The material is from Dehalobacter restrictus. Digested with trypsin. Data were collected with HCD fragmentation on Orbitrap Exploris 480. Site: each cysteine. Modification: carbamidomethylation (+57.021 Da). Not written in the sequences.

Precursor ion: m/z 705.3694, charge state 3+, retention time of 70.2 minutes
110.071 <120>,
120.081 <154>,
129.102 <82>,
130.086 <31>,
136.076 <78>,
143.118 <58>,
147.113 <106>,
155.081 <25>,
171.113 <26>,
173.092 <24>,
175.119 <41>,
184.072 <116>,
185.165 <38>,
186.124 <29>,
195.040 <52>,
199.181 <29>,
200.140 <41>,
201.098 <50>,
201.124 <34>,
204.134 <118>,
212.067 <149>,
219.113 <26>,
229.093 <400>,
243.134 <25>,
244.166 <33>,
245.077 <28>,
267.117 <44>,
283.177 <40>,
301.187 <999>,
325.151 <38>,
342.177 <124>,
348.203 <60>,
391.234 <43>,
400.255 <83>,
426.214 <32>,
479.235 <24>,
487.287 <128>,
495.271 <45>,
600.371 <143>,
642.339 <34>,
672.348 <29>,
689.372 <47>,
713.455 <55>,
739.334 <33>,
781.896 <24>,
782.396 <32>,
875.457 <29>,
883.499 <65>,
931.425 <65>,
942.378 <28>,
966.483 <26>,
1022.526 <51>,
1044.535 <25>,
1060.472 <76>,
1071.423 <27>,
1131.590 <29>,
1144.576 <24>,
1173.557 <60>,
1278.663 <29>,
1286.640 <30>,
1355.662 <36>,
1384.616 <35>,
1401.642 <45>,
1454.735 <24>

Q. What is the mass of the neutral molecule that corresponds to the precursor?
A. Taking the proton mass 1.00728 off the m/z and then multiplying by 3 gives 2113.086 Da.

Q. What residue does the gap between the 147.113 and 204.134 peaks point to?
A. The distance between the peaks is 57.021, which fits the residue mass of glycine (G), 57.021.

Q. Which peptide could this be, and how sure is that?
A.
  NNLPLHFFSSDELLSVPGK	99%

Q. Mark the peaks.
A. y1 = 147.11, y2 = 204.13, y3 = 301.19, y4 = 400.26, y5 = 487.29, y6 = 600.37, y7 = 713.46, y11 = 1131.59, y12 = 1278.66, y14^2+ = 781.90, b2 = 229.09, b3 = 342.18, b6 = 689.37, b12 = 1401.64, y1-H2O = 129.10, y1-NH3 = 130.09, y2-H2O = 186.12, y3-H2O = 283.18, b2-NH3 = 212.07, b3-NH3 = 325.15, b6-NH3 = 672.35, b8-NH3 = 966.48, b12-NH3 = 1384.62, a2 = 201.10, int. PG = 155.08, int. LS = 201.12, int. EL = 243.13, int. DE = 245.08, int. PLH = 348.20, int. PLHF = 495.27, int. PLHFF = 642.34, imm H = 110.07, imm F = 120.08, y14^2+ 13C = 782.40

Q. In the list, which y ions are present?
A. y1, y2, y3, y4, y5, y6, y7, y11, y12 and y14.

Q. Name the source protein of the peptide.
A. Cobalamin biosynthesis protein CbiG (GQ588_14610, A0A857DMY9), residues 279 to 297.

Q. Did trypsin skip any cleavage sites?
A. No missed sites.